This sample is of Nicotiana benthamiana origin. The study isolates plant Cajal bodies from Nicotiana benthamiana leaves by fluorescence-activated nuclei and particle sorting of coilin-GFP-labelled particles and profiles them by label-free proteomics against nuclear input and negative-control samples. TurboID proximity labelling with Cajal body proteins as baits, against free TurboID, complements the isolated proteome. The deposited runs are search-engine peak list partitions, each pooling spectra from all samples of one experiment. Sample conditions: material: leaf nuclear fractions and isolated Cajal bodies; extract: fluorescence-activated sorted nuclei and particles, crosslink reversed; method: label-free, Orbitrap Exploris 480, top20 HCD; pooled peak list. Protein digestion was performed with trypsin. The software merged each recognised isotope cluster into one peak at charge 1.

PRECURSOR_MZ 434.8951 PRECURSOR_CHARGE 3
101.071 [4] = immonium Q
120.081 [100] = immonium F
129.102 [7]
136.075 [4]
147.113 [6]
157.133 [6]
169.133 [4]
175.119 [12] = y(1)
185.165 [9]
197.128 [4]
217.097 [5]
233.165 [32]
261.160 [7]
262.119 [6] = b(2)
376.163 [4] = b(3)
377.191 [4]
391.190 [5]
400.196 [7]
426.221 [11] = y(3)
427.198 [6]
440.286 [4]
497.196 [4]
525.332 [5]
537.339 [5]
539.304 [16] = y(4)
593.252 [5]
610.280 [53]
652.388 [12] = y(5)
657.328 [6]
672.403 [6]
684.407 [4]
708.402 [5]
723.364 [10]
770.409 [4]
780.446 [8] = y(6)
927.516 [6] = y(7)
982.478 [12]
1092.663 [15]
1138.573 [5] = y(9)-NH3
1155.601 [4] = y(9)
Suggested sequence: FNNFQILNHR [0.99]
Modified residues: none
Chemical formula: C59H87N19O15
Theoretical neutral mass: 1301.6629 Da
Precursor error: +0.4 ppm
Intensity explained: 43%
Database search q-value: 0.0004
Measured neutral mass: 1301.663 Da